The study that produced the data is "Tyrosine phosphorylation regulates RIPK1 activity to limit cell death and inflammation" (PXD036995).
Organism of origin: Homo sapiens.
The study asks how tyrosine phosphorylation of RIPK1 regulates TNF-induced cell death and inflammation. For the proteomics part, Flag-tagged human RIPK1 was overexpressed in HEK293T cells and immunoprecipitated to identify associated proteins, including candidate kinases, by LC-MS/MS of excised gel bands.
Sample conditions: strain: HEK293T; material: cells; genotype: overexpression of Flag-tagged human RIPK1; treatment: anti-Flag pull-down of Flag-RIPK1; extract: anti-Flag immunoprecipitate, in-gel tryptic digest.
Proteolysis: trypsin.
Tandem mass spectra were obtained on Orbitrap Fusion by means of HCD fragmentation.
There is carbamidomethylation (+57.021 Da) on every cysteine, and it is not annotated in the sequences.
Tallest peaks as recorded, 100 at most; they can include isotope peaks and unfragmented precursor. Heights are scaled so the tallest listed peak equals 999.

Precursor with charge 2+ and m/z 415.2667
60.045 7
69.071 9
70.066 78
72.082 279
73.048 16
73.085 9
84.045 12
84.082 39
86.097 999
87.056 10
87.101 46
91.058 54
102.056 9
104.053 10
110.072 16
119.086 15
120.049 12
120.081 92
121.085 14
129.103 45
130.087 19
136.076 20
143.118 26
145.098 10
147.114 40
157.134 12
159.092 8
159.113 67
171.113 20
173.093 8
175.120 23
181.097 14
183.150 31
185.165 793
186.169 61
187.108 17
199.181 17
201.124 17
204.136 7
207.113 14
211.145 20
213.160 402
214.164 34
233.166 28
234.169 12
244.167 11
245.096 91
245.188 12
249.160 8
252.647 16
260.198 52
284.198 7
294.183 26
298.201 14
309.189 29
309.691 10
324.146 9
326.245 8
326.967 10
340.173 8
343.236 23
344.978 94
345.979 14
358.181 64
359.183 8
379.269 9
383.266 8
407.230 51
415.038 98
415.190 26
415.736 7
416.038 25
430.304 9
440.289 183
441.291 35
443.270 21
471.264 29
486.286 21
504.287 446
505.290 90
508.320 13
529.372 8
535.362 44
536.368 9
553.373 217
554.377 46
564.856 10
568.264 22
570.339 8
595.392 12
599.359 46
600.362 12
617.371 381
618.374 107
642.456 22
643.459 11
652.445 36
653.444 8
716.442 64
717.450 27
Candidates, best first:
1) LVLPM[Oxidation]IK	secure, 99%
Modifications: oxidation on M5 | Formula: C39H72N8O9S | Theoretical neutral mass: 828.5143 Da | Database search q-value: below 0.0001 | Protein's organism: Homo sapiens
Annotation:
147.114	y1
260.198	y2
407.230	y3
504.287	y4
252.647	y4²⁺
617.371	y5
309.189	y5²⁺
716.442	y6
213.160	b2
326.245	b3
570.339	b5
129.103	y1-H2O
130.087	y1-NH3
343.236	y3-CH4SO
440.289	y4-CH4SO
553.373	y5-CH4SO
652.445	y6-CH4SO
185.165	a2
383.266	p-CH4SO²⁺
183.150	internal LP-CO
211.145	internal LP
245.096	internal PM[Oxidation]
358.181	internal LPM[Oxidation]
471.264	internal LPM[Oxidation]I
70.066	immonium P
72.082	immonium V
84.082	immonium K-NH3
86.097	immonium L/I
104.053	immonium M
73.085	immonium V isotope
87.101	immonium L/I isotope
186.169	a2 isotope
214.164	b2 isotope
309.691	y5²⁺ isotope
359.183	internal LPM[Oxidation] isotope
441.291	y4-CH4SO isotope
505.290	y4 isotope
554.377	y5-CH4SO isotope
618.374	y5 isotope
653.444	y6-CH4SO isotope
717.450	y6 isotope